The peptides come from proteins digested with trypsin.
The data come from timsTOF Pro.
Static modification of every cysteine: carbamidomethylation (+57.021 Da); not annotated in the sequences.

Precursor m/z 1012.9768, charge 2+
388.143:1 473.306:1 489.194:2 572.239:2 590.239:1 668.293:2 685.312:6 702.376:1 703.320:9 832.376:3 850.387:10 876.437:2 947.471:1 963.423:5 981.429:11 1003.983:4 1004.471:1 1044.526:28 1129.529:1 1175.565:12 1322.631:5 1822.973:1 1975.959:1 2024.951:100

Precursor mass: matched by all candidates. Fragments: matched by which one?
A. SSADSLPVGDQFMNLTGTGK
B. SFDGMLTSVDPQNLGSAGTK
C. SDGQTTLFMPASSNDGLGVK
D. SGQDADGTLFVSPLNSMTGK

C, SDGQTTLFMPASSNDGLGVK. Per candidate, the matched b and y ions number 0 for A, 0 for B, 13 for C and 1 for D.

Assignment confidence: 0.99
Peak labels: 2024.951 prec | 1044.526 y11 | 1175.565 y12 | 981.429 b9 | 850.387 b8 | 703.320 b7 | 685.312 b7-H2O | 1322.631 y13 | 963.423 b9-H2O | 1003.983 prec-H2O++ | 832.376 b8-H2O | 876.437 y9 | 489.194 b5 | 590.239 b6 | 388.143 b4 | 473.306 y5 | 1004.471 prec-NH3++ | 702.376 y7 | 947.471 y10